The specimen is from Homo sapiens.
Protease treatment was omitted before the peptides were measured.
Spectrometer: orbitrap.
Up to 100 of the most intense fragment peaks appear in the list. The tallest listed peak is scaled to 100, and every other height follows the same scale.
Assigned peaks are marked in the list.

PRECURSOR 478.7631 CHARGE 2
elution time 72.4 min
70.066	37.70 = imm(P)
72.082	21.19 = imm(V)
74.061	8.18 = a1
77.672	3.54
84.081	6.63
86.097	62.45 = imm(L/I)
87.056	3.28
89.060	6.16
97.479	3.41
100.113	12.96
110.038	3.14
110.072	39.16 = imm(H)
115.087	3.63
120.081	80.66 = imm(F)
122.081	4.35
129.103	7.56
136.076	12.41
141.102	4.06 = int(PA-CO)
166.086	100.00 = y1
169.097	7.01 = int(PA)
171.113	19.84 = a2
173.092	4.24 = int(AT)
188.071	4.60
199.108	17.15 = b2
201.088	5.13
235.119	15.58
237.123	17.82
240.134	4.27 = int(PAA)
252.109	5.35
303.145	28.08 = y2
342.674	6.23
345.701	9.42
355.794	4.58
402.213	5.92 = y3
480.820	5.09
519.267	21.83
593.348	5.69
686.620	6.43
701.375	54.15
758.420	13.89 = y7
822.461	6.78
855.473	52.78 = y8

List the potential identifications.
TPAATIVHF [secure, 99%]

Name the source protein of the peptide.
Tensin-1 (TNS1, Q9HBL0), residues 1735 to 1743.

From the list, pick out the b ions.
b2.

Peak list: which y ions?
y1, y2, y3, y7 and y8.

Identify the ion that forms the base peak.
You are looking at y1 at m/z 166.086, which corresponds to the last residue (F), charge 1+.